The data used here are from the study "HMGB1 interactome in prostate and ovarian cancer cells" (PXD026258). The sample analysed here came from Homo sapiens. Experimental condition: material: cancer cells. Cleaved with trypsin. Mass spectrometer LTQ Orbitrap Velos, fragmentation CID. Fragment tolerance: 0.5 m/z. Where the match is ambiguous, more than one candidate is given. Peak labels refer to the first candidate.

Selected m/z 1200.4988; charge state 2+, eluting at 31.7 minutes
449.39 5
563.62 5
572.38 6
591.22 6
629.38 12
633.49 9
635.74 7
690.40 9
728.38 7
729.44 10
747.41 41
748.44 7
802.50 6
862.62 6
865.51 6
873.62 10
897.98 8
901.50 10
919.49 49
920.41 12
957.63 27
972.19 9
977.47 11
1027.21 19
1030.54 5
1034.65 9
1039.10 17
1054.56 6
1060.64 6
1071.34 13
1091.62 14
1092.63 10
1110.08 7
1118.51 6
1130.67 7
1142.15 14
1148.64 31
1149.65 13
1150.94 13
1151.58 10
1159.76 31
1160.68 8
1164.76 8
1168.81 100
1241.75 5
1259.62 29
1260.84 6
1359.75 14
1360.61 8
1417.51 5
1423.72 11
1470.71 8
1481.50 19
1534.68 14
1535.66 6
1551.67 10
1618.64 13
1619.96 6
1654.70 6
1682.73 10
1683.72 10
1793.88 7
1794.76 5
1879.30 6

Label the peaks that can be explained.
449.39 = y4, 633.49 = y6, 690.40 = y7, 747.41 = y8, 862.62 = y9, 919.49 = y10, 1034.65 = y11, 1091.62 = y12, 1148.64 = y13, 1423.72 = y15, 1551.67 = y16, 1682.73 = y17, 1071.34 = y21++, 977.47 = b8, 1481.50 = b13, 1142.15 = b22++, 729.44 = y8-H2O, 901.50 = y10-H2O, 1130.67 = y13-H2O, 1259.62 = y14-NH3, 1534.68 = y16-NH3, 1793.88 = y18-NH3, 572.38 = b5-H2O, 748.44 = y8 13C, 920.41 = y10 13C, 1092.63 = y12 13C, 1149.65 = y13 13C, 1535.66 = y16-NH3 13C, 1683.72 = y17 13C, 1794.76 = y18-NH3 13C

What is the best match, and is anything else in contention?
{"MQAQMQMQM(+15.99)QGGDGDGGALGHHV": "95%"}